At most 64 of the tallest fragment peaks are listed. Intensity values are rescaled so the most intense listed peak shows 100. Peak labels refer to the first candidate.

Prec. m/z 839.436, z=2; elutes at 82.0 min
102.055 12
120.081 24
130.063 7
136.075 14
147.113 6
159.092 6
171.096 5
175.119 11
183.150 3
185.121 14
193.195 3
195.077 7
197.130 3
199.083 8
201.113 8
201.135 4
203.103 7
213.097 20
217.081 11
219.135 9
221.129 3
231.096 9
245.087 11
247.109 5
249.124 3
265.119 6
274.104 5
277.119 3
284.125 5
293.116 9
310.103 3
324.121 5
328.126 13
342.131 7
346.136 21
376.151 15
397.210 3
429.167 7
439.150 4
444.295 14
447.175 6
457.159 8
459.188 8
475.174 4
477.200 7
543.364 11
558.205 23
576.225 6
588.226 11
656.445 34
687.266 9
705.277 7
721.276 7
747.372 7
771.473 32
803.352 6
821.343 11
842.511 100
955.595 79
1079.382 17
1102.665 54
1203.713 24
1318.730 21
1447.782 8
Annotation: y1 175.119; y4 444.295; y5 543.364; y6 656.445; y7 771.473; y8 842.511; y9 955.595; y10 1102.665; y11 1203.713; y12 1318.730; y13 1447.782; b2 231.096; b4 475.174; b3-H2O 342.131; b4-H2O 457.159; b5-H2O 558.205; b6-H2O 705.277; a1 102.055; a2 203.103; a4 447.175; int. DT 217.081; int. TF-CO 221.129; int. TF 249.124; imm. F 120.081
Candidate sequences:
* ETEDTFIADLVVGLR | high
Backbone bonds with an ion: 11 of 14
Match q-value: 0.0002
Measured neutral mass: 1676.857 Da
Order not fixed by the main ion series: E1-T2, V12-L14

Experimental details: Enzymatic digestion was performed using trypsin.